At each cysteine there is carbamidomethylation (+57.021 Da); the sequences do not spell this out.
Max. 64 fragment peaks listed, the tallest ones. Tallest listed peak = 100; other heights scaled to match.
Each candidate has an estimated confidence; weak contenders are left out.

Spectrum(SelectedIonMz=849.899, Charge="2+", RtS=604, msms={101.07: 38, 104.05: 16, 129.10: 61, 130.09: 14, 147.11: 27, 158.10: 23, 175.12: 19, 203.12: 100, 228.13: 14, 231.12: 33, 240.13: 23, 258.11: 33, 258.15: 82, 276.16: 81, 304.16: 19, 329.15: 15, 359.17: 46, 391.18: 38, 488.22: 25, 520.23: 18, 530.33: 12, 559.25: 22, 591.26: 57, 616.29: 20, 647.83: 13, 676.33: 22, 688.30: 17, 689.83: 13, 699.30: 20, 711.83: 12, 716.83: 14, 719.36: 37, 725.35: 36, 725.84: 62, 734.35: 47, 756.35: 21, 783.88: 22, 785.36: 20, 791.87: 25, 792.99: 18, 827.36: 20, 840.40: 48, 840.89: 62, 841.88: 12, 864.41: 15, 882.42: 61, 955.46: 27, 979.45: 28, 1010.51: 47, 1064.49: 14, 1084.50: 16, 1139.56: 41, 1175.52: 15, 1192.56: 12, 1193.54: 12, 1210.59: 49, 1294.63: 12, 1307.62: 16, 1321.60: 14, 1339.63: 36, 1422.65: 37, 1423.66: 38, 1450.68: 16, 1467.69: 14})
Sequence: MVQEAEKYKAEDEK at M+1 [90%]
PTMs: none
Formula: C72H116N18O27S
Explained intensity: 77%
Bonds covered: 13 of 13
Order not fixed by the main ion series: none
Marked peaks:
203.12  a2
258.15  y2-H2O
276.16  y2
725.84  y12-NH3^2+
840.89  parent-NH3^2+
129.10  y1-H2O
882.42  y7
591.26  y5
1210.59  y10
840.40  parent-H2O^2+
734.35  y12^2+
1010.51  y8
359.17  b3
1139.56  y9
1423.66  b12 M+1
101.07  imm(Q)
391.18  y3
1422.65  b12
719.36  y6
725.35  y12-H2O^2+
1339.63  y11
231.12  b2
258.11  internal QE
979.45  b8
147.11  y1
488.22  b4
783.88  y13^2+
559.25  b5
520.23  y4
688.30  b6
104.05  imm(M)
1307.62  b11
1450.68  y12-NH3
864.41  y7-H2O
329.15  internal QEA
228.13  internal VQ
130.09  y1-NH3
1467.69  y12
711.83  b12^2+

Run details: The specimen is from Homo sapiens. Experimental condition: material: cell line; strain: PEO1. Protein digestion was performed with trypsin. Fragmentation: HCD.